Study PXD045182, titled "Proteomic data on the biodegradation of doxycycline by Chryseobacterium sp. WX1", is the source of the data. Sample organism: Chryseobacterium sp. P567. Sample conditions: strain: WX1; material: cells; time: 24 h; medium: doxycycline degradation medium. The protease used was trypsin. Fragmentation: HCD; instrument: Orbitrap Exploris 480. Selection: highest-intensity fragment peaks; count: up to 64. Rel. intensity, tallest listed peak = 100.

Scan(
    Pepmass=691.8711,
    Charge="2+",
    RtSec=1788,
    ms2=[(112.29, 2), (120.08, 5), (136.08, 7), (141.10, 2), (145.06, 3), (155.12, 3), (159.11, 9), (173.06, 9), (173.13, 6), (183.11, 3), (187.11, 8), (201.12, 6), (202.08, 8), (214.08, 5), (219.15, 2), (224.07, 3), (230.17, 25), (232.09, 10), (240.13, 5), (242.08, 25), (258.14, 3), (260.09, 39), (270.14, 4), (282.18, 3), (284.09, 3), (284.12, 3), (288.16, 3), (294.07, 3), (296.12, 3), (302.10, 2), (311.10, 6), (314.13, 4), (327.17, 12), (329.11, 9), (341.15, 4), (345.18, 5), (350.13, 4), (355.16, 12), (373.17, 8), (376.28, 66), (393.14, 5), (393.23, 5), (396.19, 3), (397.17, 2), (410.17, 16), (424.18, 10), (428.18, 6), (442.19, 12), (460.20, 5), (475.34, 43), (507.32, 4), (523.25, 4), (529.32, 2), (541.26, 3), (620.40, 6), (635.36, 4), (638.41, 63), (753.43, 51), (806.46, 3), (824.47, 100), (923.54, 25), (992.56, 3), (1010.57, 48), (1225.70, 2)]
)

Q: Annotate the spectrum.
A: 136.08 immonium Y; 145.06 a2; 159.11 SV-CO internal; 173.06 b2; 173.13 SI-CO internal; 183.11 SI-H2O internal; 187.11 SV internal; 201.12 SI internal; 230.17 tag ion; 232.09 a3; 240.13 GSI-H2O internal; 242.08 b3-H2O; 258.14 GSI internal; 260.09 b3; 270.14 SIS-H2O internal; 288.16 SIS internal; 345.18 a4; 350.13 ADY internal; 355.16 b4-H2O; 373.17 b4; 376.28 y1; 442.19 b5-H2O; 460.20 b5; 475.34 y2; 541.26 b6-H2O; 638.41 y3; 753.43 y4; 806.46 y5-H2O; 824.47 y5; 923.54 y6; 992.56 y7-H2O; 1010.57 y7

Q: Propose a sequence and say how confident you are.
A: DGSISVADYVK[+229.1629]
Confidence: secure, 99%